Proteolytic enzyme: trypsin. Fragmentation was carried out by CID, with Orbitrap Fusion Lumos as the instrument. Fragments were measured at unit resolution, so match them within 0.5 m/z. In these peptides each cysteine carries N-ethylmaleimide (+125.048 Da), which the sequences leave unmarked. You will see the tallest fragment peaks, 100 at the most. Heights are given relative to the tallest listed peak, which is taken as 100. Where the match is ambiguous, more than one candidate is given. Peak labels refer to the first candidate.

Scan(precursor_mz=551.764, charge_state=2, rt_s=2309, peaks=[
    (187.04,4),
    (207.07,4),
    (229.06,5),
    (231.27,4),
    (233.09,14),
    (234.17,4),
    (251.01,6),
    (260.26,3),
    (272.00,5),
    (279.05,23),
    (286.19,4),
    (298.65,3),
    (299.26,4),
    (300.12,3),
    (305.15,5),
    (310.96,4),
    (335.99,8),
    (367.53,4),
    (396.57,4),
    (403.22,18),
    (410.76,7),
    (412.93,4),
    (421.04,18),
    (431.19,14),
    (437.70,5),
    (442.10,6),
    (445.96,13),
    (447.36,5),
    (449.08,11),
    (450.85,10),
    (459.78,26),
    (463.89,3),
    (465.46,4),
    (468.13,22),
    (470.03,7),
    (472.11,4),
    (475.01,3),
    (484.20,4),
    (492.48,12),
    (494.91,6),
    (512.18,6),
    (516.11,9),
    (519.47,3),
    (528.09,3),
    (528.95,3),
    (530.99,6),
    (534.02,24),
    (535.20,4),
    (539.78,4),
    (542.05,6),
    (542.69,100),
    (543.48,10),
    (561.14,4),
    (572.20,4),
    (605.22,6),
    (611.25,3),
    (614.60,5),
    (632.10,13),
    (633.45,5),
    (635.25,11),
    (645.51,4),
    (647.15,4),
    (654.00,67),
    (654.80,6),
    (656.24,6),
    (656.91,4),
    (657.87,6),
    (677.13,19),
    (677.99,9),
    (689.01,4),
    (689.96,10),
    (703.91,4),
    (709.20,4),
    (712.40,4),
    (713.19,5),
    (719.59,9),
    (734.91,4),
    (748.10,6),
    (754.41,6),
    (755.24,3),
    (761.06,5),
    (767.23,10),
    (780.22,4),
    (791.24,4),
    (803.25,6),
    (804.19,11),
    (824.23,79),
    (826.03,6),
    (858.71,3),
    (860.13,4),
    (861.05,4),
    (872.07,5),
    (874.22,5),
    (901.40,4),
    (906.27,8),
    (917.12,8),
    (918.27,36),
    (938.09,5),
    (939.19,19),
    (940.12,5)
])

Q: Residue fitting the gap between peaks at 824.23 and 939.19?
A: Peak-to-peak difference 114.96; matches aspartate (D), residue mass 115.03.

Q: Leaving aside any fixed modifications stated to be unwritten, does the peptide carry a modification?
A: Negative.

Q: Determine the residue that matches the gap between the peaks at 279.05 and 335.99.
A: Peak-to-peak difference 56.94; matches glycine (G), residue mass 57.02.

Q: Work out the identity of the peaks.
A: 305.15 = y3 +ASK, 468.13 = y4 +Y, 654.00 = y5 +W, 767.23 = y6 +L, 824.23 = y7 +G, 939.19 = y8 +D, 279.05 = b2 +YD, 335.99 = b3 +G, 449.08 = b4 +L, 635.25 = b5 +W, 431.19 = b4-H2O, 780.22 = b6-H2O, 251.01 = a2, 421.04 = a4, 542.69 = precursor-H2O(2+), 940.12 = y8 iso1

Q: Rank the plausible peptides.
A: YDGLWYASK 99%

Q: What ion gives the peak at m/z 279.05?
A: m/z 279.05: b2, the first 2 residues (YD), charge 1+.

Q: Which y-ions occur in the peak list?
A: y3, y4, y5, y6, y7 and y8.

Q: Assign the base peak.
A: Peak at m/z 542.69, assigned precursor-H2O(2+): the whole peptide after loss of water.